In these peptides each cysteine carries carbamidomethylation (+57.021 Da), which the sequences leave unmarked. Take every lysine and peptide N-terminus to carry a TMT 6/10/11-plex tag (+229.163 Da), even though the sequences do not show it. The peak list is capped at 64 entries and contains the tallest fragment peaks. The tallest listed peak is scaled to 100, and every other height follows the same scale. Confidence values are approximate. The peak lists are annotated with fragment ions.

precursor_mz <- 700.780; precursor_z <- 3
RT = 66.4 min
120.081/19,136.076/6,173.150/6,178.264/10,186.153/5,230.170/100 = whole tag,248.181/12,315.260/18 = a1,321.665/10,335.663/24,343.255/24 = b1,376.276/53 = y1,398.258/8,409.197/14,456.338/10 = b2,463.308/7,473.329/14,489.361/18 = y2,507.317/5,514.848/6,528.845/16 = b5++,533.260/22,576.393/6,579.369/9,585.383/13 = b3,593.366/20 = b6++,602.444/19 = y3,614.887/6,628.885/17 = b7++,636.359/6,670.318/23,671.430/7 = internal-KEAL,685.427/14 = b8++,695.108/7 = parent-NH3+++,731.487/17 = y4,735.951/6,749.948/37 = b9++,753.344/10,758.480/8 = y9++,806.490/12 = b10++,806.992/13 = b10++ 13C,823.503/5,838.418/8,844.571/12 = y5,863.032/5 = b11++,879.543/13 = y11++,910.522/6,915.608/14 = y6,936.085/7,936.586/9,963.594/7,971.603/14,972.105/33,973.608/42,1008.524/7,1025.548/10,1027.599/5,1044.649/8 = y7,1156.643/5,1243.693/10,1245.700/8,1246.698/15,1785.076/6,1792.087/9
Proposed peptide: ILENKEALELLK (confident, 99%)
Elemental formula: C88[13C]12H173N18[15N]3O26
Monoisotopic mass: 2099.3174 Da
Matched intensity: 52%
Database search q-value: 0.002
Cleavage: one end was not made by the enzyme
Order taken from the database: N4-K5

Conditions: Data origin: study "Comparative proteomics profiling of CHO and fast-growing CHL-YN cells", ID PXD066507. In terms of species, the sample is from Cricetulus griseus. The sample: tmt channels: CHO-K1-IgG cells, CHL-YN-IgG cells, lung tissue (triplicates); fraction: 12. Digestion protease: trypsin. Spectra were acquired by HCD fragmentation; the instrument was Orbitrap Fusion Lumos.